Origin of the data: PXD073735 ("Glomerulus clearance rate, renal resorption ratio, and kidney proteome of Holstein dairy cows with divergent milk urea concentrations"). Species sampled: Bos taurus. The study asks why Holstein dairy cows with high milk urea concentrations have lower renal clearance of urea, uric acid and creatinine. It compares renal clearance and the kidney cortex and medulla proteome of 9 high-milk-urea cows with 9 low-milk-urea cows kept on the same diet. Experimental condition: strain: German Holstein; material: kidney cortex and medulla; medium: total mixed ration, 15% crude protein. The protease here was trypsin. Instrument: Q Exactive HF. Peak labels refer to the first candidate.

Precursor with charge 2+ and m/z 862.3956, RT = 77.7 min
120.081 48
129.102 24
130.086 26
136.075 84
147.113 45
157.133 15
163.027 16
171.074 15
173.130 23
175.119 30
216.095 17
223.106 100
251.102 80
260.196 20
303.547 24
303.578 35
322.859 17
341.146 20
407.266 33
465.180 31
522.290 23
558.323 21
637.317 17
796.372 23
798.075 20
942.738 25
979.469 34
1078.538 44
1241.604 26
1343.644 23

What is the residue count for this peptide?
The peptide is 14 residues long.

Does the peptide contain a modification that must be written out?
Yes, it is modified: deamidation on N11.

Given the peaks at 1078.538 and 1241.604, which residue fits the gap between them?
The step is 163.066; tyrosine (Y) has residue mass 163.063 and matches it.

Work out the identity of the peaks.
y1 +K (147.11); y2 +L (260.20); y3 +F (407.27); y4 +N(deam) (522.29); y5 +D (637.32); y8 +DNI (979.47); y9 +V (1078.54); y10 +Y (1241.60); b2 +SY (251.10); y1-H2O (129.10); y1-NH3 (130.09); b4-H2O (465.18); a2 (223.11); imm. F (120.08); imm. Y (136.08)

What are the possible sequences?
{"SYMTYVDNIDN(deam)FLK": 0.99}

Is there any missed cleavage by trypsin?
Zero.